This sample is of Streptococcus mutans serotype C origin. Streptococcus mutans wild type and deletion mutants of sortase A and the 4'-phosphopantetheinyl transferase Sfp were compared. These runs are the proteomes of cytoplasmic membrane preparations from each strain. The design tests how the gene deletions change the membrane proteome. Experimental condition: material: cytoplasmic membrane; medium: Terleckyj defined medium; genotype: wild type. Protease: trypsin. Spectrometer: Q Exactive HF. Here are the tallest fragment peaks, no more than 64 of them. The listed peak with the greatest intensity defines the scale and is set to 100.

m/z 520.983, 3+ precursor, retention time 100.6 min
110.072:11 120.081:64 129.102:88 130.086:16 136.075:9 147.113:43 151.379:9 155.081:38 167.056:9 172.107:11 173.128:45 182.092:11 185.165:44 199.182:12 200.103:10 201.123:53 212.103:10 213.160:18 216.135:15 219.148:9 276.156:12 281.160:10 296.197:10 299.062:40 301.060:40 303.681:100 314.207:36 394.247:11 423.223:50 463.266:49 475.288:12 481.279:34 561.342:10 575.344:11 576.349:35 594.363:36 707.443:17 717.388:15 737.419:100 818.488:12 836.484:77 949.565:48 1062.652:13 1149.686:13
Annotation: {"y6": 737.42, "y1-H2O": 129.10, "y7": 836.48, "imm F": 120.08, "int(LS)": 201.12, "y3": 423.22, "y8": 949.57, "int(LS-CO)": 173.13, "int(VL-CO)": 185.17, "y1": 147.11, "int(LSL)": 314.21, "b6-H2O": 594.36, "b5-H2O": 481.28, "int(VL)": 213.16, "b7-H2O": 707.44, "y1-NH3": 130.09, "int(SK)": 216.14, "y9": 1062.65, "y10": 1149.69, "y8²⁺": 475.29, "y2": 276.16, "b2-H2O": 182.09, "y10²⁺": 575.34, "b4-H2O": 394.25, "a2": 172.11, "b2": 200.10, "int(LSL-H2O)": 296.20, "b3-H2O": 281.16}
Assignment: QAVLSLLVSKVFEK (99%)
Modified residues: none
Matched intensity: 69%
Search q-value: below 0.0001
Source protein: Foldase protein PrsA (prsA, Q8CVC6)
Residues: 56-69
Organism: Streptococcus mutans